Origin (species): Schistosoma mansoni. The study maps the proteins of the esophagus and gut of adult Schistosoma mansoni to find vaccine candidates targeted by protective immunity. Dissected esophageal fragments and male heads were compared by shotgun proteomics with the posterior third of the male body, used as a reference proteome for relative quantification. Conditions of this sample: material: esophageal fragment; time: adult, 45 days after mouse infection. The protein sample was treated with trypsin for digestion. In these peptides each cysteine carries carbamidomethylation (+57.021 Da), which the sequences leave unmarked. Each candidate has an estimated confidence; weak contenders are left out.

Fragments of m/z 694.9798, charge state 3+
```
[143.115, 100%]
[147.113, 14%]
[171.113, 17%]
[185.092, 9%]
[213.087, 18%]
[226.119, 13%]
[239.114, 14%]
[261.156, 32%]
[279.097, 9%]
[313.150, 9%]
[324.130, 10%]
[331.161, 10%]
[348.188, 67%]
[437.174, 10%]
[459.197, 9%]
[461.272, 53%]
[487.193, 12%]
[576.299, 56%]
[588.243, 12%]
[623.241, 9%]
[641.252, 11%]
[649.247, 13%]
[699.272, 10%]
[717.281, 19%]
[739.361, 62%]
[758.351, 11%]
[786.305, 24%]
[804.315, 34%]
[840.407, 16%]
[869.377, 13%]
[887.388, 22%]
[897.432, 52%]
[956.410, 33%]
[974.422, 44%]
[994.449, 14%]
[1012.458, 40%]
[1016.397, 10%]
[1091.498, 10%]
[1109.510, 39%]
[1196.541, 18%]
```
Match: GLYGEHTESPDGTYDISNK [99%]
Modified residues: none
Chemical formula: C89H131N23O35
Precursor mass error: -0.1 ppm
Intensity explained: 72%
Bonds covered: 13 of 18
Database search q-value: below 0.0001
Observed mass: 2081.918 Da
Fragment annotation:
```
[143.115, 100%] [unassigned]
[147.113, 14%] [y1]
[171.113, 17%] [b2]
[185.092, 9%] [SP internal]
[213.087, 18%] [PD internal]
[226.119, 13%] [unassigned]
[239.114, 14%] [HT internal]
[261.156, 32%] [y2]
[279.097, 9%] [YD internal]
[313.150, 9%] [unassigned]
[324.130, 10%] [GEH internal]
[331.161, 10%] [y3-NH3]
[348.188, 67%] [y3]
[437.174, 10%] [unassigned]
[459.197, 9%] [unassigned]
[461.272, 53%] [y4]
[487.193, 12%] [YGEH internal]
[576.299, 56%] [y5]
[588.243, 12%] [unassigned]
[623.241, 9%] [unassigned]
[641.252, 11%] [unassigned]
[649.247, 13%] [PDGTYD internal]
[699.272, 10%] [unassigned]
[717.281, 19%] [unassigned]
[739.361, 62%] [y6]
[758.351, 11%] [b7]
[786.305, 24%] [unassigned]
[804.315, 34%] [unassigned]
[840.407, 16%] [y7]
[869.377, 13%] [b8-H2O]
[887.388, 22%] [b8]
[897.432, 52%] [y8]
[956.410, 33%] [b9-H2O]
[974.422, 44%] [b9]
[994.449, 14%] [y9-H2O]
[1012.458, 40%] [y9]
[1016.397, 10%] [unassigned]
[1091.498, 10%] [y10-H2O]
[1109.510, 39%] [y10]
[1196.541, 18%] [y11]
```